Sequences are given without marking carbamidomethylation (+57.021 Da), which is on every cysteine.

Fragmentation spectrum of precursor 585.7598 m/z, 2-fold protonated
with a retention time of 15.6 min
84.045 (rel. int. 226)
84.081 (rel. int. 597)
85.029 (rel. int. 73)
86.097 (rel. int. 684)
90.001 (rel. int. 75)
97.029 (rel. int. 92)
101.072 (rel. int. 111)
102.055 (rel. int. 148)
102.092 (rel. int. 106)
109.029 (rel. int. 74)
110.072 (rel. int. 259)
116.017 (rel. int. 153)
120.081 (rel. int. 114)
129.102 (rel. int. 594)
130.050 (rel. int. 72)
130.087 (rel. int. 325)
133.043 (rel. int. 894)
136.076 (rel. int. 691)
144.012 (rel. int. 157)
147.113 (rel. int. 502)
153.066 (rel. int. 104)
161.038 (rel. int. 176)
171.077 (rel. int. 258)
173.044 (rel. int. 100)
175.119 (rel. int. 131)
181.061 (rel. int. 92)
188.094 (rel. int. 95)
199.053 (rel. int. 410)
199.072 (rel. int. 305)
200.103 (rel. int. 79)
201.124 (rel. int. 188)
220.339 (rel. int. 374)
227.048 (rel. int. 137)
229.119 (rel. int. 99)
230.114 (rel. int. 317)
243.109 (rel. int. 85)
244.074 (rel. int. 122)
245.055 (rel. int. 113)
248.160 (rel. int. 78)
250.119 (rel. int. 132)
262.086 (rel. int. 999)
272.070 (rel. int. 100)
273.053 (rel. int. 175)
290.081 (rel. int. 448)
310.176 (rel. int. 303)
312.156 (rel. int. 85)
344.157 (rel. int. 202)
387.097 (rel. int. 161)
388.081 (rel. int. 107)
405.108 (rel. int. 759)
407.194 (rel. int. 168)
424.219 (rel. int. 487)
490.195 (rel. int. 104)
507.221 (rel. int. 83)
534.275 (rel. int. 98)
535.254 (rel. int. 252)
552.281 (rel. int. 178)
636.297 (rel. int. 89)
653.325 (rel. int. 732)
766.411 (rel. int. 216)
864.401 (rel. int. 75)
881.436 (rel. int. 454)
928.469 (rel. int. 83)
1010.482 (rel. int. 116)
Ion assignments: 262.086 a2, 133.043 a1, 405.108 b3, 653.325 y5, 136.076 Y immonium, 86.097 L/I immonium, 84.081 K-NH3 immonium, 129.102 y1-H2O, 147.113 y1, 424.219 y3, 881.436 y7, 290.081 b2, 130.087 y1-NH3, 230.114 int. TQ, 310.176 y2, 535.254 y4-NH3, 84.045 E-H2O immonium, 766.411 y6, 344.157 int. TQN, 201.124 int. DI-CO, 552.281 y4, 407.194 y3-NH3, 387.097 b3-H2O, 102.055 E immonium, 1010.482 y8, 101.072 Q immonium, 272.070 b2-H2O, 229.119 int. DI, 636.297 y5-NH3, 243.109 int. QN, 507.221 int. TQNY
Candidate sequences: {"CEDITQNYK": "99%"}
Chemical formula: C48H75N13O19S; Calculated monoisotopic mass: 1169.5023 Da; Share of listed intensity explained: 71%; Cleavages seen: 8 of 8; Observed mass: 1169.505 Da

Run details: Digested with trypsin. Instrument and fragmentation method: Q Exactive HF, HCD.